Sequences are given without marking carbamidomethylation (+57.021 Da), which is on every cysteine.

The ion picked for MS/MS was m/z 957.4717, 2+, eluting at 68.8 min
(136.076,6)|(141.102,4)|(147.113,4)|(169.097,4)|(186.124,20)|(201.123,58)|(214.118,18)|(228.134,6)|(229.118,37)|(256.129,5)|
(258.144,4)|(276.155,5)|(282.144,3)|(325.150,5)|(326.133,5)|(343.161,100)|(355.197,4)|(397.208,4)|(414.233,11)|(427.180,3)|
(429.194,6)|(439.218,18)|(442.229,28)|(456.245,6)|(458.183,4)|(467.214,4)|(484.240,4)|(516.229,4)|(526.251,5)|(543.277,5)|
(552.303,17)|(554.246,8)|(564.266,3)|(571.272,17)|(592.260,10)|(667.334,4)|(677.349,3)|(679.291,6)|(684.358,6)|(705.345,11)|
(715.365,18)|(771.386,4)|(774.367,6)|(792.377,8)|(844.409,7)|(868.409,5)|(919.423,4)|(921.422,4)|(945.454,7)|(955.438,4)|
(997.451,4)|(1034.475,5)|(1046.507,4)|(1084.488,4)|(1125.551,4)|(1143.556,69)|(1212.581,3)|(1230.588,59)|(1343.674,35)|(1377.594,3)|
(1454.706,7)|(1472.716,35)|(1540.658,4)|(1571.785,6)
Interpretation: DINVELSPTTEYLYEK
Est. probability: 99%
Modifications: none
Chemical formula: C86H132N18O31
Calculated mass: 1912.9306 Da
Precursor error: -0.9 ppm
Matched intensity: 85%
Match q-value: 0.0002
From protein: TonB-dependent receptor domain protein (PBR_0805, D8E0I0)
Protein positions: 532-547
Species: Segatella baroniae
Observed mass: 1912.929 Da
Residues whose order the peaks leave open: D1-I2
Matched peaks:
* 136.076 = immonium Y
* 147.113 = y1
* 186.124 = int NV-CO
* 201.123 = a2
* 214.118 = int NV
* 228.134 = int IN
* 229.118 = b2
* 258.144 = y2-H2O
* 276.155 = y2
* 325.150 = b3-H2O
* 326.133 = b3-NH3
* 343.161 = b3
* 414.233 = a4
* 439.218 = y3
* 442.229 = b4
* 456.245 = int INVE
* 543.277 = a5
* 552.303 = y4
* 554.246 = b5-NH3
* 571.272 = b5
* 592.260 = int PTTEY
* 667.334 = b6-NH3
* 684.358 = b6
* 705.345 = int PTTEYL
* 715.365 = y5
* 771.386 = b7
* 844.409 = y6
* 945.454 = y7
* 1046.507 = y8
* 1125.551 = y9-H2O
* 1143.556 = y9
* 1212.581 = y10-H2O
* 1230.588 = y10
* 1343.674 = y11
* 1454.706 = y12-H2O
* 1472.716 = y12
* 1571.785 = y13

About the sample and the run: The sample is from Segatella baroniae B14. Conditions of this sample: strain: B14; material: cells; medium: M2-B. Proteolysis was carried out with trypsin. For these measurements the instrument was Q Exactive HF and fragmentation was done by HCD.